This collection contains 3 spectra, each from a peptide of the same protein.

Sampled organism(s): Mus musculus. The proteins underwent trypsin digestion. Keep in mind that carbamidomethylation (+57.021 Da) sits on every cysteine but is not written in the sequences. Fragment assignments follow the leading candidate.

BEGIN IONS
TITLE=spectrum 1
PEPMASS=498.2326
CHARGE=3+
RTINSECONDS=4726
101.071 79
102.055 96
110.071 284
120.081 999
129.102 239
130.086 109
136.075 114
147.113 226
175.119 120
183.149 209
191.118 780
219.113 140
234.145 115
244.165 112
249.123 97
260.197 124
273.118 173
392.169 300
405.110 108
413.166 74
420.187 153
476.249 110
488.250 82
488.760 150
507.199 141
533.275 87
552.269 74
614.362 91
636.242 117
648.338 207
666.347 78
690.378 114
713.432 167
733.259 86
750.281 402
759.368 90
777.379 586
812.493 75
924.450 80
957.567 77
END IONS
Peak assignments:
* 102.055 = Imm-E
* 120.081 = Imm-F
* 175.119 = y1
* 273.118 = b3
* 392.169 = y3
* 420.187 = b4
* 507.199 = y4
* 533.275 = b5
* 636.242 = y5
* 733.259 = y6-NH3
* 750.281 = y6
Likeliest peptide: TGNFIPINEDGCR
Assignment confidence: 99%

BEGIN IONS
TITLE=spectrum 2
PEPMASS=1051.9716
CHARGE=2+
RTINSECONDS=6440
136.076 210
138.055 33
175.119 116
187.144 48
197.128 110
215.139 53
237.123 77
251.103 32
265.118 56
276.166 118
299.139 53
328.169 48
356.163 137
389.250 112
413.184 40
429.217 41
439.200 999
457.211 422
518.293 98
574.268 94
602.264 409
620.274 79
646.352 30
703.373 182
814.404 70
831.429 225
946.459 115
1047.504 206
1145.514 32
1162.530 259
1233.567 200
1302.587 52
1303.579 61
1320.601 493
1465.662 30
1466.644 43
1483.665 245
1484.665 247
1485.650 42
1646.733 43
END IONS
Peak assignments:
* 136.076 = Imm-Y
* 175.119 = y1
* 187.144 = int(LT-CO)
* 197.128 = int(LT-H2O)
* 215.139 = int(LT)
* 237.123 = int(TY-CO)
* 251.103 = int(YS)
* 265.118 = int(TY)
* 276.166 = y2
* 328.169 = a3
* 356.163 = b3
* 389.250 = y3
* 429.217 = a4
* 439.200 = b4-H2O
* 457.211 = b4
* 518.293 = y4
* 602.264 = b5-H2O
* 620.274 = b5
* 646.352 = y5
* 703.373 = y6
* 814.404 = y7-NH3
* 831.429 = y7
* 946.459 = y8
* 1047.504 = y9
* 1145.514 = y10-NH3
* 1162.530 = y10
* 1233.567 = y11
* 1302.587 = y12-H2O
* 1303.579 = y12-NH3
* 1320.601 = y12
* 1465.662 = y13-H2O
* 1466.644 = y13-NH3
* 1483.665 = y13
* 1484.665 = y13 isotope
* 1646.733 = y14
Likeliest peptide: [Gln->pyro-Glu]-QMLTYYSADTDQGQELTR
Assignment confidence: 99%

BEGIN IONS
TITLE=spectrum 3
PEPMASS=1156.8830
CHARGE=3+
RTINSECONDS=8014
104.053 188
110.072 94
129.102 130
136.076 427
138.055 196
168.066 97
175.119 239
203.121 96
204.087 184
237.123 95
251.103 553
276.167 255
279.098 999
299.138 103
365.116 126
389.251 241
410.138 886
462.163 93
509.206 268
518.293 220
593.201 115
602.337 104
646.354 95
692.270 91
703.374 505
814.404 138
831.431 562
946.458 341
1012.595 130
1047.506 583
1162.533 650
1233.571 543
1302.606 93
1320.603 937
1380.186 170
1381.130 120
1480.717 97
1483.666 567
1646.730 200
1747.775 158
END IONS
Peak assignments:
* 104.053 = Imm-M
* 136.076 = Imm-Y
* 175.119 = y1
* 251.103 = a2
* 276.167 = y2
* 279.098 = b2
* 389.251 = y3
* 410.138 = b3
* 509.206 = b4
* 518.293 = y4
* 646.354 = y5
* 692.270 = b6-H2O
* 703.374 = y6
* 814.404 = y7-NH3
* 831.431 = y7
* 946.458 = y8
* 1047.506 = y9
* 1162.533 = y10
* 1233.571 = y11
* 1320.603 = y12
* 1380.186 = y24++
* 1480.717 = y26++
* 1483.666 = y13
* 1646.730 = y14
* 1747.775 = y15
Likeliest peptide: DYMVSNPSLITKQMLTYYSADTDQGQELTR
Assignment confidence: 99%

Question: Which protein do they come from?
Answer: Uroplakin-1a (Upk1a, Q9D132).

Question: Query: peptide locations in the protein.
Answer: DYMVSNPSLITKQMLTYYSADTDQGQELTR (118-147), QMLTYYSADTDQGQELTR (130-147), TGNFIPINEDGCR (193-205).

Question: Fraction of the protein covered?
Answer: The protein has 257 residues and they cover 43 of them (17%).